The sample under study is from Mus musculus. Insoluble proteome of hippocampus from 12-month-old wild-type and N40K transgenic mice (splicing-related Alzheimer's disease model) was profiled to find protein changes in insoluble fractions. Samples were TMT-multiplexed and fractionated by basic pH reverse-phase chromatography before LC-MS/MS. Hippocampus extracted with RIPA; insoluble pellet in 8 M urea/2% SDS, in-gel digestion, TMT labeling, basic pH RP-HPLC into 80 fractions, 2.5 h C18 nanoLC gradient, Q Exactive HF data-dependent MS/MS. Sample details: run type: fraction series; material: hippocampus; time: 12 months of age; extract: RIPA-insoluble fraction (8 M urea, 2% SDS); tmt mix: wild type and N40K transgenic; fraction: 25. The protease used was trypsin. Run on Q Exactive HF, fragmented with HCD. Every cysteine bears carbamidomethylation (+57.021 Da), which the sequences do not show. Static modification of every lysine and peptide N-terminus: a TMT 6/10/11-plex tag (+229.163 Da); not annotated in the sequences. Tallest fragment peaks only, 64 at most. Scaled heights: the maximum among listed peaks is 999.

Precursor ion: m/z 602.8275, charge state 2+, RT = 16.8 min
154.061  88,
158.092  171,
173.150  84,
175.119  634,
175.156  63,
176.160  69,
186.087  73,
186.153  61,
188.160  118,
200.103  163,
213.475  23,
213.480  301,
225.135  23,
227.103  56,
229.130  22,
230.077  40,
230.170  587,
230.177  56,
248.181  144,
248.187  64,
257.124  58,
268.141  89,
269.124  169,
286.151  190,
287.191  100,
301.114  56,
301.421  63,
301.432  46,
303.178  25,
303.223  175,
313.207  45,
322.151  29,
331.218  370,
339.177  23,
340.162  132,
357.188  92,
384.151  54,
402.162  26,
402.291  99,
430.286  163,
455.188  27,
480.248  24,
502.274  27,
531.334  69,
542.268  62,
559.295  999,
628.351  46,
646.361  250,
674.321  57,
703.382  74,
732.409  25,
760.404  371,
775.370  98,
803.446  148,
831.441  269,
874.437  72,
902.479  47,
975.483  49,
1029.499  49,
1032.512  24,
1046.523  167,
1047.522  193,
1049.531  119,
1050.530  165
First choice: TVTDGGAAQR
ID confidence: confident, 99%
Lower-ranked matches: n/a
Modified residues: only the fixed ones | Explained intensity: 67% | Cleavages seen: 9 of 9 | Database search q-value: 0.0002 | Source protein: Neurabin-1 (Ppp1r9a, H3BJD6) | Organism: Mus musculus | Stretches of unproven order: none
Interpreted peaks: y1-17 at 158.092, y1 at 175.119, GGA internal at 186.087, AQ internal at 200.103, DGG internal at 230.077, cleaved tag at 230.170, GGAA internal at 257.124, y2-17 at 286.151, DGGA internal at 301.114, y2 at 303.178, a1 at 303.223, b1 at 331.218, y3-17 at 357.188, a2 at 402.291, b2 at 430.286, y5 at 502.274, b3 at 531.334, y6-17 at 542.268, y6 at 559.295, b4-18 at 628.351, b4 at 646.361, y7 at 674.321, b5 at 703.382, a6 at 732.409, b6 at 760.404, y8 at 775.370, a7 at 803.446, b7 at 831.441, y9 at 874.437, b8 at 902.479